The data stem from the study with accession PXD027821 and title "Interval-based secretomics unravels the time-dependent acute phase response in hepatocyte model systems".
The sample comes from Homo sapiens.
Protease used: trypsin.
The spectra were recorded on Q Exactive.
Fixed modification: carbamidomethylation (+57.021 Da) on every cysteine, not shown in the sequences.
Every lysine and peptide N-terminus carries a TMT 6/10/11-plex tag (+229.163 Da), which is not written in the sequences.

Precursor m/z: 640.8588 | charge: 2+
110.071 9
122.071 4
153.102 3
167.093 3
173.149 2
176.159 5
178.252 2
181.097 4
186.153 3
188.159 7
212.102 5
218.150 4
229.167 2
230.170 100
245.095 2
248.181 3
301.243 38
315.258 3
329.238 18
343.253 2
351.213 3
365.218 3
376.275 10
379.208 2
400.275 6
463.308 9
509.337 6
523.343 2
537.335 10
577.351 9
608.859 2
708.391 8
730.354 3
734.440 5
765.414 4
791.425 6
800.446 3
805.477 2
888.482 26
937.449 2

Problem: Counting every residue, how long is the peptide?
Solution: Its length is 7 residues.

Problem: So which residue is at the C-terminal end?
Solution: The residue is lysine (K).

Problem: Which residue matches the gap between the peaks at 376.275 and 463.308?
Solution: The gap comes to 87.033. The residue that fits is serine (S), residue mass 87.032.

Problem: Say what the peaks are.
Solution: y1 (376.275), y2 (463.308), y3 (577.351), y4 (708.391), b1 (329.238), y5-CH4SO (791.425), y6-CH4SO (888.482), a1 (301.243), precursor-CH4SO^2 (608.859), intact tag (230.170)

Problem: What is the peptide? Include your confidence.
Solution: {"VPM[Oxidation]MNSK": "high, 95%"}

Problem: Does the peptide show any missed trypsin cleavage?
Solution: Zero missed sites.

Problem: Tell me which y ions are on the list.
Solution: y1, y2, y3 and y4.

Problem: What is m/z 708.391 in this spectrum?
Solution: Assignment for m/z 708.391: y4, i.e. the last 4 residues (MNSK), charge 1+.

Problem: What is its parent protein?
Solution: Plasma protease C1 inhibitor (SERPING1, P05155), residues 322 to 328.